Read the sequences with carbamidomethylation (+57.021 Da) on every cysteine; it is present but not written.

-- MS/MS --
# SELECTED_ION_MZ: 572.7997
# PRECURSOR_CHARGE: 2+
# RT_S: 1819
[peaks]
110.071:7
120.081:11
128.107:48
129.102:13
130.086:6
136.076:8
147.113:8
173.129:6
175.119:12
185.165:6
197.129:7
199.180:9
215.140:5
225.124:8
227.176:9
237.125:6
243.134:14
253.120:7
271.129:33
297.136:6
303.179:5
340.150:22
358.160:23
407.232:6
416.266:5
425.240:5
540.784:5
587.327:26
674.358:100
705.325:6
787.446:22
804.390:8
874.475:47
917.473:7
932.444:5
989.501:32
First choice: [Acetyl]-LDSISGNLQR - very strong
Molecular formula: C47H81N15O18; Mass error: -3.1 ppm; From protein: EMILIN-2 (EMILIN2, Q9BXX0); Species: Homo sapiens; Stretches of unproven order: G6-N7
Fragment matches: a1 (128.107) | y1 (175.119) | a2 (243.134) | b2-H2O (253.120) | b2 (271.129) | y2 (303.179) | b3-H2O (340.150) | b3 (358.160) | y3 (416.266) | y5 (587.327) | y6 (674.358) | y7 (787.446) | y8 (874.475) | y9 (989.501)

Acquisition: The sample was obtained from Homo sapiens. The peptides come from proteins digested with trypsin. Ions fragmented via HCD.